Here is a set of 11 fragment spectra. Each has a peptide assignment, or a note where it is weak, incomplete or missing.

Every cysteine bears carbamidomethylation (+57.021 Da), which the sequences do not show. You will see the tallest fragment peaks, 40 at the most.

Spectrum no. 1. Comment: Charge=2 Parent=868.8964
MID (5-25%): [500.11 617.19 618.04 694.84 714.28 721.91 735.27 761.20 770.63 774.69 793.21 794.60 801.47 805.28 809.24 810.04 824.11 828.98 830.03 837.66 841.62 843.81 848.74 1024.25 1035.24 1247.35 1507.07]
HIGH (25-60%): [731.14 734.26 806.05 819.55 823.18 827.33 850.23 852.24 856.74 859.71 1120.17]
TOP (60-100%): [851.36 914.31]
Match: NEEGTEYSPLPSSDLV
Estimated probability: 60%
Interpreted peaks:
m/z 617.19: y6
m/z 805.28: b7-H2O
m/z 806.05: b7-NH3
m/z 809.24: y8-H2O
m/z 823.18: b7
m/z 827.33: y8
m/z 859.71: parent-H2O 2+
m/z 914.31: y9
m/z 1120.17: b10

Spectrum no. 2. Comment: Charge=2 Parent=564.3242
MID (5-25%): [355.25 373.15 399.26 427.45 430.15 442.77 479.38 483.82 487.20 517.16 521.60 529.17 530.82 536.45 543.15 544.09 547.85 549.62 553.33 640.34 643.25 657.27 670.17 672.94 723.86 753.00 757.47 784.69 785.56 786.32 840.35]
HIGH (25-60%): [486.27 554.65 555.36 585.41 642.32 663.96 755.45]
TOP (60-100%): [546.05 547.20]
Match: (+42.01)-ASTAGLVPITR
Estimated probability: 75%
Interpreted peaks:
m/z 373.15: b4
m/z 430.15: b5
m/z 486.27: y4
m/z 487.20: y4 isotope
m/z 555.36: parent-H2O 2+
m/z 585.41: y5
m/z 642.32: b7
m/z 643.25: b7 isotope
m/z 755.45: y7

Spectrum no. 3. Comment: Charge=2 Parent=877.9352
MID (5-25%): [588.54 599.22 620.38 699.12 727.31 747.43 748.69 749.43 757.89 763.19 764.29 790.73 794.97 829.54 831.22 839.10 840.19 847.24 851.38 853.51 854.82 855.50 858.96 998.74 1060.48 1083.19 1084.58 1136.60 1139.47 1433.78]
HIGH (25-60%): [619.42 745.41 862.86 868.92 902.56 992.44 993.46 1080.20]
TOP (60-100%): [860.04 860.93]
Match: IQQM(+15.99)VFPYLPAEM(+15.99)R
Estimated probability: 50%
Interpreted peaks:
m/z 599.22: b5-NH3
m/z 619.42: y5
m/z 620.38: y5 isotope
m/z 745.41: b6-H2O
m/z 763.19: b6
m/z 868.92: parent-H2O 2+
m/z 992.44: y8
m/z 1136.60: b9
m/z 1139.47: y9
m/z 1433.78: b12

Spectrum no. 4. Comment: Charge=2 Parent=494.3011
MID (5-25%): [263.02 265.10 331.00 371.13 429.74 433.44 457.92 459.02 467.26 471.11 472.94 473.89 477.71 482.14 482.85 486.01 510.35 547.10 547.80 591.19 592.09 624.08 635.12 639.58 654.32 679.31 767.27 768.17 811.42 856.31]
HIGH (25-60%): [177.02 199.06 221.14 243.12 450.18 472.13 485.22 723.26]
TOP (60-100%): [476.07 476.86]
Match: no confident match

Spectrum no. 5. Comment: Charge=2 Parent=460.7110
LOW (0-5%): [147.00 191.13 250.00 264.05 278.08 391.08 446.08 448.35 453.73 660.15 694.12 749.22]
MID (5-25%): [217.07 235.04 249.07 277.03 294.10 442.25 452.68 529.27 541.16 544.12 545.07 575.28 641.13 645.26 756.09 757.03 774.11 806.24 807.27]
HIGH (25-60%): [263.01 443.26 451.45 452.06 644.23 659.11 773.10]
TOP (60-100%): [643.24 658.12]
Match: FDNSYFK
Estimated probability: 85%
Mods: none; Formula: C44H57N9O13; Bond coverage: 5 of 6
Interpreted peaks:
m/z 147.00: y1
m/z 235.04: a2
m/z 263.01: b2
m/z 277.03: y2-NH3
m/z 294.10: y2
m/z 446.08: b4-H2O
m/z 451.45: parent-H2O 2+
m/z 544.12: y4
m/z 545.07: y4 isotope
m/z 641.13: y5-NH3
m/z 658.12: y5
m/z 659.11: y5 isotope
m/z 773.10: y6

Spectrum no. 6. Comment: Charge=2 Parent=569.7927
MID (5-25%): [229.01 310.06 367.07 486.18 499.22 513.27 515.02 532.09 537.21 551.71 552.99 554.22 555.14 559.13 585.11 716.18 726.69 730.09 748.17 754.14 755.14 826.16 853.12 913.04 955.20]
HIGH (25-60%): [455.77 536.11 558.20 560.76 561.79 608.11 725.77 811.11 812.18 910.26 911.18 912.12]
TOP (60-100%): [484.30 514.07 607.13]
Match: EVVGFAPYEK
Estimated probability: 95%
Mods: none; Formula: C54H79N11O16; Bond coverage: 5 of 9
Interpreted peaks:
m/z 229.01: b2
m/z 310.06: b3-H2O
m/z 367.07: b4-H2O
m/z 455.77: y8 2+
m/z 514.07: b5-H2O
m/z 515.02: b5-H2O isotope
m/z 532.09: b5
m/z 536.11: y4
m/z 560.76: parent-H2O 2+
m/z 585.11: b6-H2O
m/z 607.13: y5
m/z 608.11: y5 isotope
m/z 754.14: y6
m/z 811.11: y7
m/z 812.18: y7 isotope
m/z 910.26: y8

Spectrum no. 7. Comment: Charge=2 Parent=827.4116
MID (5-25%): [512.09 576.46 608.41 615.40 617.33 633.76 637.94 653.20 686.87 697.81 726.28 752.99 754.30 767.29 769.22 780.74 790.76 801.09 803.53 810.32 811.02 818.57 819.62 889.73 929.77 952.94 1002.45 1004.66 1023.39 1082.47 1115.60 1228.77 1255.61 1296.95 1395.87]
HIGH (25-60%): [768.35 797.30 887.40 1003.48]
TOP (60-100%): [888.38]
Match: LFDYLDPPSGPFGTK
Estimated probability: 90%
Mods: none; Formula: C79H112N16O23; Bond coverage: 3 of 14; Taxon: Ceratopteris richardii
Interpreted peaks:
m/z 767.29: b6
m/z 818.57: parent-H2O 2+
m/z 887.40: y9
m/z 1002.45: y10
m/z 1115.60: y11

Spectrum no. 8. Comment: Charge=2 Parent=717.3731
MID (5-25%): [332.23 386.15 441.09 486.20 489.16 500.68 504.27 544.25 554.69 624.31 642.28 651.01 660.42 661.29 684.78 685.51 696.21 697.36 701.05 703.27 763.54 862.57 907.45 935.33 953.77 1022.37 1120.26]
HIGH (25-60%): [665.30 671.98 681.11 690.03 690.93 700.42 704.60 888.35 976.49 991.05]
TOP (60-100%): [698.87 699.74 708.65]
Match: VLTGSPTAYSANPR
Estimated probability: 30%
Interpreted peaks:
m/z 386.15: y3
m/z 544.25: y5
m/z 708.65: parent-H2O 2+
m/z 976.49: y9

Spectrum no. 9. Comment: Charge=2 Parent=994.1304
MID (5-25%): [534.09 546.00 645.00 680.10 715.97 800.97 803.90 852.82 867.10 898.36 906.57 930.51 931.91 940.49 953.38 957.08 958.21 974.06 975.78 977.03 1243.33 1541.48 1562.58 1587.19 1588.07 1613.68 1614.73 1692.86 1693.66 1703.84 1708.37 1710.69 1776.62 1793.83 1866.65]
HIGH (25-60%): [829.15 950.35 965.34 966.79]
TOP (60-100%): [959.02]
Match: LPLPLPLPPLPLPLPPFR
Estimated probability: 25%
Interpreted peaks: no ion series assigned

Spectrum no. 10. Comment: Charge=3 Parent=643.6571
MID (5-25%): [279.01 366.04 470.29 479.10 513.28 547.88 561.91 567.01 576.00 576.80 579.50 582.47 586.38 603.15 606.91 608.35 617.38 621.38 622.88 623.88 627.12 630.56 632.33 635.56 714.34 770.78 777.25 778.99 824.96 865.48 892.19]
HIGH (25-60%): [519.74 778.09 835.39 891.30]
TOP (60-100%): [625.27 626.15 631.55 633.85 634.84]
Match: EDSRPIALGVLDDGQSEK
Estimated probability: 75%
Interpreted peaks:
m/z 470.29: b9 2+ or b4-H2O
m/z 519.74: b10 2+
m/z 576.80: b11 2+
m/z 633.85: b12 2+
m/z 778.09: y7
m/z 778.99: y7 isotope
m/z 865.48: b8-NH3
m/z 891.30: y8

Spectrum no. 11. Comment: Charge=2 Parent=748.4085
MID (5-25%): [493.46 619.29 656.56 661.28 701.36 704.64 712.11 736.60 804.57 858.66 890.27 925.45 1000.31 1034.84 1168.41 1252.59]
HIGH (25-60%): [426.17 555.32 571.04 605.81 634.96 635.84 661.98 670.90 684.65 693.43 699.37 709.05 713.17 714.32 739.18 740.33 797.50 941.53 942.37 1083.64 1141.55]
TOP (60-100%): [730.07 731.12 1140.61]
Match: SRQGAAAKVNSAAHK
Estimated probability: 25%
Interpreted peaks:
m/z 426.17: y4
m/z 571.04: b6
m/z 739.18: parent-H2O 2+
m/z 925.45: y9
m/z 1252.59: y13

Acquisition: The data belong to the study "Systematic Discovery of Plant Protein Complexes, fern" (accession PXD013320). The sample under study is from Ceratopteris richardii. Protein cleavage by trypsin. For these measurements the instrument was Orbitrap Fusion. Fragment m/z values are accurate only to about 0.5.